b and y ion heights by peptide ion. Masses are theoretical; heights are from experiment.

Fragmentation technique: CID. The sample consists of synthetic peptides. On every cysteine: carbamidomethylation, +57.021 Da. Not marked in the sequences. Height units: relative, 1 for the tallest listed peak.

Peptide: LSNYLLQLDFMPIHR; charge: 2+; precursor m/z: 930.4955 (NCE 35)
312.18 ... 0.06 = y2
315.17 ... 0.01 = b3
425.26 ... 0.03 = y3
478.23 ... 0.08 = b4
522.31 ... 1.00 = y4
591.31 ... 0.18 = b5
635.34 ... 0.02 = y10++
653.36 ... 0.35 = y5
691.88 ... 0.02 = y11++
704.40 ... 0.12 = b6
773.42 ... 0.10 = y12++
800.42 ... 0.79 = y6
830.44 ... 0.17 = y13++
832.46 ... 0.14 = b7
843.44 ... 0.03 = b14++
873.95 ... 0.08 = y14++
915.45 ... 0.74 = y7
945.54 ... 0.09 = b8
1028.53 ... 0.58 = y8
1060.57 ... 0.23 = b9
1156.59 ... 0.61 = y9
1207.64 ... 0.17 = b10
1269.68 ... 0.52 = y10
1338.68 ... 0.27 = b11
1382.76 ... 0.12 = y11
1435.73 ... 0.01 = b12
1545.82 ... 0.02 = y12
1548.81 ... 0.04 = b13
1685.87 ... 0.13 = b14

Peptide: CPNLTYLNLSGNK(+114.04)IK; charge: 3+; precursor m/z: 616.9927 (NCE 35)
258.09 ... 0.03 = b2
260.20 ... 0.15 = y2
337.20 ... 0.06 = y5++
372.13 ... 0.11 = b3
380.72 ... 0.15 = y6++
437.26 ... 0.14 = y7++
485.22 ... 0.24 = b4
494.28 ... 0.12 = y8++
502.33 ... 0.26 = y3
550.82 ... 0.50 = y9++
586.27 ... 0.24 = b5
616.38 ... 0.02 = y4
632.36 ... 0.21 = y10++
673.40 ... 0.83 = y5
682.88 ... 0.21 = y11++
739.42 ... 0.14 = y12++
749.33 ... 0.43 = b6
760.43 ... 1.00 = y6
795.39 ... 0.19 = b13++
796.44 ... 0.16 = y13++
844.97 ... 0.17 = y14++
851.93 ... 0.19 = b14++
862.41 ... 0.19 = b7
873.52 ... 0.16 = y7
976.46 ... 0.46 = b8
987.56 ... 0.17 = y8
1089.54 ... 0.04 = b9
1100.64 ... 0.01 = y9
1176.57 ... 0.02 = b10
1233.59 ... 0.01 = b11
1347.64 ... 0.01 = b12

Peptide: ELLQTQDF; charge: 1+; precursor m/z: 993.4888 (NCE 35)
356.22 ... 0.04 = b3
409.17 ... 0.03 = y3
484.28 ... 0.12 = b4
510.22 ... 0.31 = y4
585.32 ... 0.34 = b5
638.28 ... 0.36 = y5
713.38 ... 0.26 = b6
751.36 ... 0.28 = y6
828.41 ... 1.00 = b7
864.45 ... 0.02 = y7

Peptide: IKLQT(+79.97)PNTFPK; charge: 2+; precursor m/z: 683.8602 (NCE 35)
242.19 ... 0.13 = b2
244.17 ... 0.18 = y2
355.27 ... 0.06 = b3
381.20 ... 0.03 = b6++
391.23 ... 0.09 = y3
438.22 ... 0.05 = b7++
442.70 ... 0.02 = y7++
483.33 ... 0.08 = b4
492.28 ... 0.07 = y4
506.73 ... 0.01 = y8++
562.28 ... 0.02 = b9++
563.27 ... 0.09 = y9++
606.32 ... 0.03 = y5
610.81 ... 0.02 = b10++
627.32 ... 0.22 = y10++
664.34 ... 0.10 = b5
703.38 ... 1.00 = y6
875.44 ... 0.04 = b7
884.39 ... 0.11 = y7
976.49 ... 0.04 = b8
1012.45 ... 0.03 = y8
1123.55 ... 0.18 = b9
1125.53 ... 0.33 = y9

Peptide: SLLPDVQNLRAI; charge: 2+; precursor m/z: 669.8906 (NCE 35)
201.12 ... 0.03 = b2
203.14 ... 0.01 = y2
314.21 ... 0.07 = b3
359.24 ... 0.05 = y3
411.26 ... 0.01 = b4
464.76 ... 0.02 = y8++
472.32 ... 0.02 = y4
513.29 ... 1.00 = y9++
526.29 ... 0.02 = b5
568.82 ... 0.10 = b10++
569.83 ... 0.39 = y10++
586.37 ... 0.05 = y5
604.34 ... 0.18 = b11++
625.36 ... 0.06 = b6
626.37 ... 0.06 = y11++
714.43 ... 0.06 = y6
753.41 ... 0.01 = b7
813.49 ... 0.02 = y7
867.46 ... 0.01 = b8
928.52 ... 0.02 = y8
980.54 ... 0.04 = b9
1025.57 ... 0.37 = y9
1136.64 ... 0.03 = b10
1138.66 ... 0.04 = y10

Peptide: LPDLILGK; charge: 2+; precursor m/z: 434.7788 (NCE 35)
147.11 ... 0.02 = y1
204.13 ... 0.03 = y2
211.14 ... 0.05 = b2
317.22 ... 0.03 = y3
326.17 ... 0.03 = b3
378.24 ... 1.00 = y7++
543.39 ... 0.03 = y5
552.34 ... 0.03 = b5
658.41 ... 0.20 = y6
665.42 ... 0.02 = b6
722.44 ... 0.01 = b7
755.47 ... 0.27 = y7

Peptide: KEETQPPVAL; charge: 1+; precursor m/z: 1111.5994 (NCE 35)
399.26 ... 0.03 = y4
488.24 ... 0.01 = b4
496.31 ... 1.00 = y5
616.29 ... 0.17 = b5
624.37 ... 0.02 = y6
713.35 ... 0.06 = b6
725.42 ... 0.01 = y7
909.47 ... 0.36 = b8
980.50 ... 0.48 = b9